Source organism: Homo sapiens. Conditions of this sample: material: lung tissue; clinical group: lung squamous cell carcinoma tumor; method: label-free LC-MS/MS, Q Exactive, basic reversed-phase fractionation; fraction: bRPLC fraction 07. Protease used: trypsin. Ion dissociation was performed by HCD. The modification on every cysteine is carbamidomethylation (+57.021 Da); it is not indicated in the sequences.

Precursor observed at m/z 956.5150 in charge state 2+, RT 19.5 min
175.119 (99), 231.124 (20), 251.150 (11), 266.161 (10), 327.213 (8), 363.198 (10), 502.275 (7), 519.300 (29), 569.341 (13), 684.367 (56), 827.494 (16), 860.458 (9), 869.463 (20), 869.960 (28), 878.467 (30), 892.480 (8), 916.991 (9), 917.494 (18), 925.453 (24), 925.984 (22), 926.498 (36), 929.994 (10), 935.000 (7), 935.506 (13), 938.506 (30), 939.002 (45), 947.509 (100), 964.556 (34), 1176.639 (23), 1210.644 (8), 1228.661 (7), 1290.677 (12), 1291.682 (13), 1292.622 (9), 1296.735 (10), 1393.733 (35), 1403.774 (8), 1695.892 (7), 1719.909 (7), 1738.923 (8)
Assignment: KHLEINPDHPIVETLR via the M+1 peak
Reliability: 65%
Competing matches: KHLEIN[Deamidated]PDHPIVETLR (20%)
Protein match: Heat shock protein HSP 90-beta (HSP90AB1, P08238); Organism: Homo sapiens; Observed mass: 1911.015 Da (M+1 peak)
Peak labels under the best match: y1 at 175.119 | int(HL) at 251.150 | b2 at 266.161 | y7 at 827.494 | b15-NH3^2+ at 860.458 | b8 at 947.509 | y8 at 964.556 | y10 at 1176.639 | y11 at 1290.677 | y11 M+1 at 1291.682 | y12 at 1403.774 | b15-NH3 at 1719.909
Probable second peptide in the scan: IGRIEDVTPIPSDSTRR [z=2] - b3 at 327.213 | y4 at 519.300 | b5 at 569.341 | b6 at 684.367 | y11 at 1228.661 | b13 at 1393.733